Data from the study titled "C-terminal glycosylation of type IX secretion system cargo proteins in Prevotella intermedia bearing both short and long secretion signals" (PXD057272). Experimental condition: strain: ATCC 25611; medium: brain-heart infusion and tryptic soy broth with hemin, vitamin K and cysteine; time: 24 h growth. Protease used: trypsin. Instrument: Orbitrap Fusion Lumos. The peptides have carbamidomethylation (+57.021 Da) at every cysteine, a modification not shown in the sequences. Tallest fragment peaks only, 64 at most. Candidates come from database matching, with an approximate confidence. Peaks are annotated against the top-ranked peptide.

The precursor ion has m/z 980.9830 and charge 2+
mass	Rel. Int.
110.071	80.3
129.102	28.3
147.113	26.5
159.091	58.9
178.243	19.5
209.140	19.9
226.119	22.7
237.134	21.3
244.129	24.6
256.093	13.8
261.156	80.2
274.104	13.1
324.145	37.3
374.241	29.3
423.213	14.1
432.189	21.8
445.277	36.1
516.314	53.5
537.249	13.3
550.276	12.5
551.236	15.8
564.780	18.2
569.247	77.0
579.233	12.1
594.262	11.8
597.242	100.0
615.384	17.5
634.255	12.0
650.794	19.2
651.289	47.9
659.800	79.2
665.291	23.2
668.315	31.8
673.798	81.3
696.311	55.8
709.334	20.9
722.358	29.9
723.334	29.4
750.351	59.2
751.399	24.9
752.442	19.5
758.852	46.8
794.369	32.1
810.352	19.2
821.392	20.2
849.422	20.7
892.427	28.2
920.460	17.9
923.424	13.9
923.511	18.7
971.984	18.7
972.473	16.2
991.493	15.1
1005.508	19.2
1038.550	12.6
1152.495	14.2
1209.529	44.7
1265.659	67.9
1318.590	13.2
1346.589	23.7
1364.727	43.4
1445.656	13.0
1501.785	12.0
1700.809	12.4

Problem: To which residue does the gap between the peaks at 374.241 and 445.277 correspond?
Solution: The observed gap, 71.036, agrees with the residue mass of alanine (A), 71.037.

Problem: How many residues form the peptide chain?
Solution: The peptide is 18 residues long.

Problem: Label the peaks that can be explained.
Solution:
* 110.071 = imm. H
* 129.102 = y1-H2O
* 147.113 = y1
* 159.091 = imm. W
* 209.140 = internal HV-CO
* 237.134 = internal HV
* 244.129 = y2-NH3
* 256.093 = b3-H2O
* 261.156 = y2
* 274.104 = b3
* 324.145 = internal WH
* 374.241 = y3
* 423.213 = internal WHV
* 445.277 = y4
* 516.314 = y5
* 569.247 = a5
* 579.233 = b5-H2O
* 597.242 = b5
* 615.384 = y6
* 665.291 = b12-NH3++
* 668.315 = a6
* 673.798 = b12++
* 696.311 = b6
* 723.334 = b13++
* 751.399 = y14++
* 752.442 = y7
* 758.852 = b14++
* 794.369 = b15++
* 810.352 = b7
* 923.511 = y9
* 971.984 = prec-H2O++
* 972.473 = prec-NH3++
* 1209.529 = b11
* 1265.659 = y12
* 1318.590 = a12
* 1346.589 = b12
* 1364.727 = y13
* 1445.656 = b13
* 1501.785 = y14
* 1700.809 = b16

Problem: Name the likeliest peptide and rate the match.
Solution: GTDWHVNLDNGHVAAINK
Reliability: 99%